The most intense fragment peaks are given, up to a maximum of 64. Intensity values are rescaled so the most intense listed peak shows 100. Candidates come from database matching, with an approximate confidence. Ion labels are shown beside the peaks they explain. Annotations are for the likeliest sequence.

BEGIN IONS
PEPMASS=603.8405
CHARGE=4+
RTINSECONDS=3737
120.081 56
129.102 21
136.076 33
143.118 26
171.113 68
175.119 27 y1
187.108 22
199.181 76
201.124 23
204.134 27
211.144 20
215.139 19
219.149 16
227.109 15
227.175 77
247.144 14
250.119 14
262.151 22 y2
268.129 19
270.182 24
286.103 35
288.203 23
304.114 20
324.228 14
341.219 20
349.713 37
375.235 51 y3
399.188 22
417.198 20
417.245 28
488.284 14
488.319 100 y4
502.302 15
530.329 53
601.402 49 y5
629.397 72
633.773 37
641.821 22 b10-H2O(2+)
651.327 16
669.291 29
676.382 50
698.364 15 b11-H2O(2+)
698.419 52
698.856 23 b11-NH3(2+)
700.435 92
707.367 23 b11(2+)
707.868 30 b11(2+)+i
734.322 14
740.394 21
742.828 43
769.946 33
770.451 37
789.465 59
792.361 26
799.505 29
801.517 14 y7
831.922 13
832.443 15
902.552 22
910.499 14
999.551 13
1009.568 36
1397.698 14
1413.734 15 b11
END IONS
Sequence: QWLDLHLHQEIPTSLLILSR
Posterior probability: 0.90
Other possibilities: n/a
Calculated monoisotopic mass: 2411.3325 Da | Precursor mass error: +0.2 ppm | Bond coverage: 7 of 19 | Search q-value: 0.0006 | Species: Homo sapiens | Order taken from the database: Q1-I11, P12-T13, S14-L15

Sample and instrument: In terms of species, the sample is from Homo sapiens. Sample details: material: PBMC-derived macrophages; treatment: IFN-gamma; dose: 10 ng/mL; time: 48 h; medium: RPMI-1640 with 5% human serum and M-CSF. The proteins underwent trypsin digestion. Spectra from Orbitrap Exploris 480, fragmentation method HCD.